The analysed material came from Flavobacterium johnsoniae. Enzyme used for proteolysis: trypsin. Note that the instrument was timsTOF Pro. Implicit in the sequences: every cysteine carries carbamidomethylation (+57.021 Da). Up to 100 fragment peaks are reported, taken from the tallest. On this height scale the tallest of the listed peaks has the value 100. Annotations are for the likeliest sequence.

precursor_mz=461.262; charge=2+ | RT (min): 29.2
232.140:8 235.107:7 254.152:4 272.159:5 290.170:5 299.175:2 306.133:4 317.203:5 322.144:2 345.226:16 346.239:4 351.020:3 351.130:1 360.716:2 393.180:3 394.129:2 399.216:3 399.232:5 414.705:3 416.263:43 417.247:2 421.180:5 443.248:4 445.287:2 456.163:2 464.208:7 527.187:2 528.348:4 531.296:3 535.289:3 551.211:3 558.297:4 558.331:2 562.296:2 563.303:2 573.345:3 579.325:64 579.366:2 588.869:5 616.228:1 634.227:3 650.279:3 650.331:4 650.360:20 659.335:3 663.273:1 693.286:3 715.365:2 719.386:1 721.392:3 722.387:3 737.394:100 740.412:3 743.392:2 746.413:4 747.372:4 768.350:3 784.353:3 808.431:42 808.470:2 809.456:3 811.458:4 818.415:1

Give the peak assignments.
ion	m/z
y7	737.394
y5	579.325
y4	416.263
y8	808.431
y6	650.360
y3	345.226
y2	232.140
int. AY	235.107
b3	272.159
y5^2	290.170
y4-17	399.232
b3-18	254.152
y5-17	562.296
y7-18	719.386

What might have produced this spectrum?
LASAYAIGR
P(correct): 0.99

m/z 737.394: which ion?
It is y7 at m/z 737.394: the last 7 residues (SAYAIGR), charge 1+.

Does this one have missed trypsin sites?
No, none.